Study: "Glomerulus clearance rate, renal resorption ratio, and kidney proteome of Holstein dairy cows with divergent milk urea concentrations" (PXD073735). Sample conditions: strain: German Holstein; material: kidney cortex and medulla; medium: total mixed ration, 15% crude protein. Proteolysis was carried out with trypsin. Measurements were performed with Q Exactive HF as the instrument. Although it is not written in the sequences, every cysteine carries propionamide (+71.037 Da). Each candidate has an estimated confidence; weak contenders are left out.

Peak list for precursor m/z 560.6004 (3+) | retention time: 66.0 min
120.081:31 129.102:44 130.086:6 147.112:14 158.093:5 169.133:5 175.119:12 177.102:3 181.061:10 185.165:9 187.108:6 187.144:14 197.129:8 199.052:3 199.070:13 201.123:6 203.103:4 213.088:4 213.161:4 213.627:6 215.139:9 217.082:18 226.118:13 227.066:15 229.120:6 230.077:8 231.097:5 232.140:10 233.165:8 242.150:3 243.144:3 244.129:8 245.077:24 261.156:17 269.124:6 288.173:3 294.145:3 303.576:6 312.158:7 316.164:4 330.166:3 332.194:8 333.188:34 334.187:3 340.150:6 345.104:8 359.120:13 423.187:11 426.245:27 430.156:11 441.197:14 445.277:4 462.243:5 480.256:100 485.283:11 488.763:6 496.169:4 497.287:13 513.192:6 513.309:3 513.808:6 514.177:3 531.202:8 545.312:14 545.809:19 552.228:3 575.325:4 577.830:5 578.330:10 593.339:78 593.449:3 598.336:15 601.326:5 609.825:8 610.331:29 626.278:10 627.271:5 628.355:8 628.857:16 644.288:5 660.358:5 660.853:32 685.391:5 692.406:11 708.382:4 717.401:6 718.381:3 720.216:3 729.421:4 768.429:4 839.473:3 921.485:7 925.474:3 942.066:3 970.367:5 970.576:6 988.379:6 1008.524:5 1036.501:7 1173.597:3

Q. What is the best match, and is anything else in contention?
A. DENATLDGGDVLFTGR - 0.99

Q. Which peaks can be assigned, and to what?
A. imm(F) (120.081); y(1)-NH3 (158.093); y(1) (175.119); internal VL-CO (185.165); internal TL-CO (187.144); internal TL-H2O (197.129); internal LD-CO (201.123); internal VL (213.161); internal TL (215.139); a(2) (217.082); b(2)-H2O (227.066); internal LD (229.120); internal DGG (230.077); y(2) (232.140); b(2) (245.077); y(5)-H2O++ (288.173); y(3)-NH3 (316.164); internal TLD (330.166); y(3) (333.188); internal DGGD (345.104); b(3) (359.120); b(4) (430.156); y(4)-H2O (462.243); y(4) (480.256); b(5)-H2O (513.192); b(5)-NH3 (514.177); b(5) (531.202); y(5)-H2O (575.325); y(5) (593.339); b(6)-H2O (626.278); b(6) (644.288); y(6) (692.406); y(9) (921.485); b(10)-H2O (970.367); b(10) (988.379); y(10) (1036.501)

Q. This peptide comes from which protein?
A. N(G),N(G)-dimethylarginine dimethylaminohydrolase 1 (DDAH1, P56965), residues 121 to 136.

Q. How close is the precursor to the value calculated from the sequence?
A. The expected m/z is 560.6006, making the error -0.3 ppm.